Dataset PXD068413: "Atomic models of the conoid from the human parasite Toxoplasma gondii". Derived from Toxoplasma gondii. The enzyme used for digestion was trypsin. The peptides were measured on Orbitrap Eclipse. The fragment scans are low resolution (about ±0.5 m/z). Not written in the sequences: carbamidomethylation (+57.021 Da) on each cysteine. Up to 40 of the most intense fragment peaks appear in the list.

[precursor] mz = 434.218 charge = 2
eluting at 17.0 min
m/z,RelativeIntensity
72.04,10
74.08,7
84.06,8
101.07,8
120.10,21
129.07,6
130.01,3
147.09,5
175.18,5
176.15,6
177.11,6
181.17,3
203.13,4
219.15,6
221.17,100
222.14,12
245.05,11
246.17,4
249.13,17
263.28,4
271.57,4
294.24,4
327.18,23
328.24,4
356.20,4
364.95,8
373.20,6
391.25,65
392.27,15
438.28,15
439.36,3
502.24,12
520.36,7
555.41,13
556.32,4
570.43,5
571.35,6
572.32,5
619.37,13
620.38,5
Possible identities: {"TFVEPM(+15.99)K": "confident, 99%"}
Mods: oxidation on M6
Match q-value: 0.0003
Protein: Microneme protein MIC11 (MIC11, A0A125YJF8)
Position in protein: 162-168
Observed mass: 866.421 Da
Order taken from the database: T1-F2
Ion assignments:
72.04  immonium V
74.08  a1+
120.10  immonium F
129.07  y1-H2O+
147.09  y1+
221.17  a2+
249.13  b2+
294.24  y2+
373.20  y3-H2O+
391.25  y3+
392.27  y3+ M+1
502.24  y4-H2O+
520.36  y4+
619.37  y5+
620.38  y5+ M+1